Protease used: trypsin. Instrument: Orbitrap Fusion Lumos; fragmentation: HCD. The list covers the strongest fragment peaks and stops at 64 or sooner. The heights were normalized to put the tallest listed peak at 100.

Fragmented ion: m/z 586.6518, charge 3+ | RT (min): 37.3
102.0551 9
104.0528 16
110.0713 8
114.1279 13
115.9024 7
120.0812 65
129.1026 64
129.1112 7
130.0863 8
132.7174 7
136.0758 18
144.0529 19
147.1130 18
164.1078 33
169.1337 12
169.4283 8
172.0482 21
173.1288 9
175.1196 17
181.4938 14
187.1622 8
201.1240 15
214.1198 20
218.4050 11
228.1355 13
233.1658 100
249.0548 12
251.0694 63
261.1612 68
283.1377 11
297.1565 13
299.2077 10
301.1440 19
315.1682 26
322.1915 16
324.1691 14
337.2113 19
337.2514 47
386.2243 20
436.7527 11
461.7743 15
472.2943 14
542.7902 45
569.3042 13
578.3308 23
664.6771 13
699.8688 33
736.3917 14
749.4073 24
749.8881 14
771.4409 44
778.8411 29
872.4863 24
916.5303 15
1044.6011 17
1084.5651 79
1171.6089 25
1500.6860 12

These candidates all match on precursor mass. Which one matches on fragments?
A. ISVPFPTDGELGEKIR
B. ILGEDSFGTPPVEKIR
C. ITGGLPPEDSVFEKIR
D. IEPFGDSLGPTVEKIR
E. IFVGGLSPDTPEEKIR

Candidate E. Series b and y, matched ions: 2 for A, 1 for B, 1 for C, 1 for D and 11 for E.

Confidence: secure, 99%
Annotation: 102.0551 is E immonium, 120.0812 is F immonium, 173.1288 is internal LS-CO, 175.1196 is y1, 201.1240 is internal LS, 214.1198 is internal VGG, 228.1355 is internal GGL, 233.1658 is a2, 261.1612 is b2, 315.1682 is internal GGLS, 386.2243 is y6++, 436.7527 is y7++, 542.7902 is y9++, 699.8688 is y13++, 749.4073 is y14++, 771.4409 is b8, 872.4863 is y7, 1084.5651 is b11, 1171.6089 is y10